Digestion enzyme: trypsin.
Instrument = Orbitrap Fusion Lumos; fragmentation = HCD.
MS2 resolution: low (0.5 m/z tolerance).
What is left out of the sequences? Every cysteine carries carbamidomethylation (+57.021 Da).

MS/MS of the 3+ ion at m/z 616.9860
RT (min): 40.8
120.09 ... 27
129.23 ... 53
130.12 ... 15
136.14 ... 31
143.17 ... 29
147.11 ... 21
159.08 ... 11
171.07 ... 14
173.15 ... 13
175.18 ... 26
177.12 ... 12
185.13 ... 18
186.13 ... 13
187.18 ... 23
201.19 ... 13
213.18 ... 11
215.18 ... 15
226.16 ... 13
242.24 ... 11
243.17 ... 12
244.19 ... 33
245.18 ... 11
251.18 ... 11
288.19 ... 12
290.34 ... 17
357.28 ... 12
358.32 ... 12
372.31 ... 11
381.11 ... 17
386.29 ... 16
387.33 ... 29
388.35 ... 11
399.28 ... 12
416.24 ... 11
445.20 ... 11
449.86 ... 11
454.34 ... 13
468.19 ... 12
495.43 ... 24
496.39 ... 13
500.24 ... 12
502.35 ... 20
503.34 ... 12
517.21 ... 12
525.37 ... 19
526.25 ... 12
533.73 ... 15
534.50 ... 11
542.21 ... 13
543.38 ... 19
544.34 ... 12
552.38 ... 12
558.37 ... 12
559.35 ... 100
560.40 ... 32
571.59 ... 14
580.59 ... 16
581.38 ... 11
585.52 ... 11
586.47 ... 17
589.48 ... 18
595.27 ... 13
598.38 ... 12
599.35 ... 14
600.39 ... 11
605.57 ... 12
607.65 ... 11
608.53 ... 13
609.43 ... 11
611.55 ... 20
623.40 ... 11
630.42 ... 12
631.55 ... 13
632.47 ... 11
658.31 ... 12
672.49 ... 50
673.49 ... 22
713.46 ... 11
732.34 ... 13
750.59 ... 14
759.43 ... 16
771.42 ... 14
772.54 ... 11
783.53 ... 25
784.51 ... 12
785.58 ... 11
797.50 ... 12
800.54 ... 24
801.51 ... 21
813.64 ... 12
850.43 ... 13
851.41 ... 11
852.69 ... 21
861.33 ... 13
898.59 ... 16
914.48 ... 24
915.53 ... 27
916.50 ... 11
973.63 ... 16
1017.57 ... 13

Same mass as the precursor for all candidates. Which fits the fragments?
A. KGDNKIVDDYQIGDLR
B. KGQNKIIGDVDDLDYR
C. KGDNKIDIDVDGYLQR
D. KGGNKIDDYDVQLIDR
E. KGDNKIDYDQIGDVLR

Chosen: E (KGDNKIDYDQIGDVLR).

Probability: 99%
Explained peaks: 136.14: immonium Y | 175.18: y1 | 288.19: y2 | 386.29: b7++ | 387.33: y3 | 502.35: y4 | 525.37: b5-H2O or b9++ | 543.38: b5 | 559.35: y5 | 560.40: y5 iso1 | 589.48: b10++ | 672.49: y6 | 673.49: y6 iso1 | 771.42: b7 | 783.53: y7-NH3 | 784.51: y7-NH3 iso1 | 800.54: y7 | 915.53: y8 | 916.50: y8 iso1